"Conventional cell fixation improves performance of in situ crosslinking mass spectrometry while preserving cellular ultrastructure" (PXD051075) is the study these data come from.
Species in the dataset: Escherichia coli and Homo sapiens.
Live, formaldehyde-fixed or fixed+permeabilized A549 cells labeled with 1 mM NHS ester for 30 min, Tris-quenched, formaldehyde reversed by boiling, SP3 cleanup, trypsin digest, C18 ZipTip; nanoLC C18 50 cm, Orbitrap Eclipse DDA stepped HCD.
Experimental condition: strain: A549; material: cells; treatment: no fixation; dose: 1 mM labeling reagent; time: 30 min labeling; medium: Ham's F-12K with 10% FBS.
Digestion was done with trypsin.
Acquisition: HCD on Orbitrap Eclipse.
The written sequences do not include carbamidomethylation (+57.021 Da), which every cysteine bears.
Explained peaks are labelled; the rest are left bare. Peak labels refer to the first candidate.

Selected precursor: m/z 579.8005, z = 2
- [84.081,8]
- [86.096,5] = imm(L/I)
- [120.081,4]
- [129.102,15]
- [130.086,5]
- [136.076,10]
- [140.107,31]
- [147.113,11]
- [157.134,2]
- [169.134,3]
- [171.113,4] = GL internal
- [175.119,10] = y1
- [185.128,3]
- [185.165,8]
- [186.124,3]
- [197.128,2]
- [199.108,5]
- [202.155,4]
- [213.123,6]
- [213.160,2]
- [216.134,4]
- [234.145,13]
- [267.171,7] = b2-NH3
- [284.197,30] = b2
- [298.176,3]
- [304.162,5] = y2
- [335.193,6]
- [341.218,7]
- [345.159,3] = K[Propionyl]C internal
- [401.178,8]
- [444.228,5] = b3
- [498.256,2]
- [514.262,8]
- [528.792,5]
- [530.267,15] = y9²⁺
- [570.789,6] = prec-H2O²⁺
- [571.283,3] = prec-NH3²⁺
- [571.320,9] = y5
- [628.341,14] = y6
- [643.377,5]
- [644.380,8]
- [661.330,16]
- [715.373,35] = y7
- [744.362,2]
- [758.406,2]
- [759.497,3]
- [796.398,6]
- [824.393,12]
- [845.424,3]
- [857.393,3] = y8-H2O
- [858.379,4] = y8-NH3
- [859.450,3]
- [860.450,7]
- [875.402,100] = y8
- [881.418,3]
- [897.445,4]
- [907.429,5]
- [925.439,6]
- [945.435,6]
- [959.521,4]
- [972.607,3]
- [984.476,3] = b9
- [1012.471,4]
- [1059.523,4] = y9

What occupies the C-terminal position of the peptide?
Arginine, R.

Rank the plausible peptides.
1) VK[Propionyl]CSGPGLER [90%]

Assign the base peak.
The m/z 875.402 peak is y8, meaning the last 8 residues (CSGPGLER), charge 1+.

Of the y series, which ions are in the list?
y1, y2, y5, y6, y7, y8 and y9.

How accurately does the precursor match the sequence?
The error is +0.1 ppm relative to the theoretical m/z of 579.8004.

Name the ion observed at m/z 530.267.
Peak m/z 530.267 -> y9²⁺: the last 9 residues (KCSGPGLER), charge 2+.